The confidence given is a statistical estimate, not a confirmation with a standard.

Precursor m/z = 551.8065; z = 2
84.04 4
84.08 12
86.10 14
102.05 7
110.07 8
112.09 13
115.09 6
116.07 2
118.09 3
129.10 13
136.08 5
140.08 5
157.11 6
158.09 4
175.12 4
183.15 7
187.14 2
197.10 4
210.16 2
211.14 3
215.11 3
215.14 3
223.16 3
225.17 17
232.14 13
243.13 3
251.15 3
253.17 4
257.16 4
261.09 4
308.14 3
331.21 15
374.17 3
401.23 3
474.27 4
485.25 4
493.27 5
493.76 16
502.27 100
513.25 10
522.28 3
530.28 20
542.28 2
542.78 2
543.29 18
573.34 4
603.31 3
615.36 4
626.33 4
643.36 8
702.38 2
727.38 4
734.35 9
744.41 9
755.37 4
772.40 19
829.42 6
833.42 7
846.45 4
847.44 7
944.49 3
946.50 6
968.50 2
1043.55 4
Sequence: RIMELEGRV, 0.99
PTMs: none; Elemental formula: C46H83N15O14S; Share of listed intensity explained: 40%; Backbone bonds with an ion: 8 of 8; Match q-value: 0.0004; Organism: Homo sapiens; Neutral mass: 1101.598 Da; Residues whose order the peaks leave open: none
Assigned peaks:
- 530.28: b4
- 772.40: b6
- 543.29: precursor-NH3²⁺
- 331.21: y3
- 86.10: immonium L/I
- 112.09: immonium R-NH3
- 513.25: b4-NH3
- 744.41: a6
- 643.36: b5
- 102.05: immonium E
- 833.42: y7
- 829.42: b7
- 946.50: y8
- 493.27: b8²⁺
- 615.36: a5
- 253.17: b2-NH3
- 84.04: immonium E-H2O
- 257.16: y2-NH3
- 755.37: b6-NH3
- 573.34: y5
- 626.33: b5-NH3
- 401.23: b3
- 118.09: y1
- 374.17: int(IME)
- 702.38: y6
- 968.50: b8-NH3

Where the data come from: The analysed material came from Homo sapiens. The peptides were analyzed without enzymatic digestion. Setup: Orbitrap Fusion, HCD.